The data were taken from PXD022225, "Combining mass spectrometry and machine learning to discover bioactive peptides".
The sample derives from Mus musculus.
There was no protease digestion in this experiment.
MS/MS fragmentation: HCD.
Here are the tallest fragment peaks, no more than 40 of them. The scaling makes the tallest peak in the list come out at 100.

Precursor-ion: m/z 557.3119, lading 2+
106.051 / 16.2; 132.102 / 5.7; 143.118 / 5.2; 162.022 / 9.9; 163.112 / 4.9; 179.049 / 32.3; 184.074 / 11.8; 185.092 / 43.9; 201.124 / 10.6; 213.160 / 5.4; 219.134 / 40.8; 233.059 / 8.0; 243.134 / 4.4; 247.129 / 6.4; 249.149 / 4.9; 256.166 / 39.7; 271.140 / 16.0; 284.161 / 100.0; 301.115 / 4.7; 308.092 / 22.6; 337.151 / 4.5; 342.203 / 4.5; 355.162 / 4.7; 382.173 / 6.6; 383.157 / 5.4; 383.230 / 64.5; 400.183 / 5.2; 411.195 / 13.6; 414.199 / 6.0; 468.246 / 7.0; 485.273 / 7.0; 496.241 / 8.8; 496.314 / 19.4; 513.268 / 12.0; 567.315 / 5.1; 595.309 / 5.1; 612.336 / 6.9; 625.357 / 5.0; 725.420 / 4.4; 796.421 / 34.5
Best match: [Acetyl]-AAVVLENGVLS
Certainty: high, 99%
Alternatives: -
Calculated mass: 1112.6077 Da; Mass error: +1.4 ppm; Intensity explained: 67%; Bonds covered: 8 of 10; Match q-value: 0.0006; Precursor neutral mass: 1112.609 Da; Residues the ladder does not order: A1-A2, N7-G8
Ions assigned: 106.051 (y1), 185.092 (b2), 201.124 (y2-H2O), 213.160 (int. VL), 219.134 (y2), 243.134 (int. LE), 256.166 (a3), 271.140 (int. NGV), 284.161 (b3), 301.115 (int. ENG), 342.203 (int. VLE), 383.230 (b4), 400.183 (int. ENGV), 414.199 (int. LENG), 496.314 (b5), 625.357 (b6), 796.421 (b8)